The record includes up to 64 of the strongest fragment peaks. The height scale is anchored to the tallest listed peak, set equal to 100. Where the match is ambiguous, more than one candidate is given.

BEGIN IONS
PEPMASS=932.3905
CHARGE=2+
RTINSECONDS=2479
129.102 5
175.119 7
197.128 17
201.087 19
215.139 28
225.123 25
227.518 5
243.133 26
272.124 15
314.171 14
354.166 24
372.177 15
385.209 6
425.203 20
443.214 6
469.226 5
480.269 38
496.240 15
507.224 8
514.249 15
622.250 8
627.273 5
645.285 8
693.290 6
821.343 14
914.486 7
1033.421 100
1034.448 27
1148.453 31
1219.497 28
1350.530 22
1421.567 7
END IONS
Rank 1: ELEAAMADPDQADNMDK (99%)
Theoretical neutral mass: 1862.7662 Da | Error: +0.1 ppm | Intensity explained: 82% | From protein: Probable ATP-binding protein YbiT (MXAN_0622, Q1DEN3) | Residues: 101-117
Peak labels:
129.102 y(1)-H2O
201.087 internal EA
215.139 a(2)
225.123 b(2)-H2O
243.133 b(2)
272.124 internal EAA
314.171 internal LEA
354.166 b(3)-H2O
372.177 b(3)
385.209 internal LEAA
425.203 b(4)-H2O
443.214 b(4)
496.240 b(5)-H2O
507.224 y(4)
514.249 b(5)
622.250 y(5)
627.273 b(6)-H2O
645.285 b(6)
693.290 y(6)
821.343 y(7)
1033.421 y(9)
1148.453 y(10)
1219.497 y(11)
1350.530 y(12)
1421.567 y(13)

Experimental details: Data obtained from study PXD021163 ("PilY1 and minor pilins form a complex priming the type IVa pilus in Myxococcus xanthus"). The biological material was derived from Myxococcus xanthus DK 1622. Conditions of this sample: strain: DK1622 derivative. The digesting enzyme was trypsin. Recorded on Q Exactive.